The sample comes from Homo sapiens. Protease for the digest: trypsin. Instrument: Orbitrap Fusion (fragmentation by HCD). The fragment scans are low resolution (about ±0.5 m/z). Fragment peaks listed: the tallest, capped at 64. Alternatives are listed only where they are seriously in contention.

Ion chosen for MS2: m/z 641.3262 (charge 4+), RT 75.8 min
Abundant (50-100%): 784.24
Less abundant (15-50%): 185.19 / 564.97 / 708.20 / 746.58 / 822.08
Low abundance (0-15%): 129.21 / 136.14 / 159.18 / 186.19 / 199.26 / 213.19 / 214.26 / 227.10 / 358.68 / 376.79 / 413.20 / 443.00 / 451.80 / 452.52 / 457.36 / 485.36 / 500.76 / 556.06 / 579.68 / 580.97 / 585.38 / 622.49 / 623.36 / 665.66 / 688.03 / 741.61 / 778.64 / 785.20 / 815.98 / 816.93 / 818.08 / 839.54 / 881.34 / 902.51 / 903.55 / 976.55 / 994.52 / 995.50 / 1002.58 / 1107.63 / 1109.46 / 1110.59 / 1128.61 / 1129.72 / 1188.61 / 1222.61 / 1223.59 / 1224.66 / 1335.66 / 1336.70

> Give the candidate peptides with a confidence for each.
VLIDIREYWMDPEGEMKPGRK
Confidence: very strong, 99%

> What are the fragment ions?
y4 at 457.36, y5 +K at 585.38, y6²⁺ +M at 358.68, y8 +GE at 902.51, y8²⁺ at 451.80, y10 +PE at 1128.61, y10²⁺ at 564.97, y11²⁺ +D at 622.49, y12²⁺ +M at 688.03, y17³⁺ at 708.20, y18³⁺ +D at 746.58, y19³⁺ +I at 784.24, b2 +VL at 213.19, b7 at 839.54, b8 +Y at 1002.58, y1-H2O at 129.21, a2 at 185.19, b13-H2O²⁺ or y20³⁺ at 822.08, immonium Y at 136.14, immonium W at 159.18, y8 iso1 at 903.55, y10 iso1 at 1129.72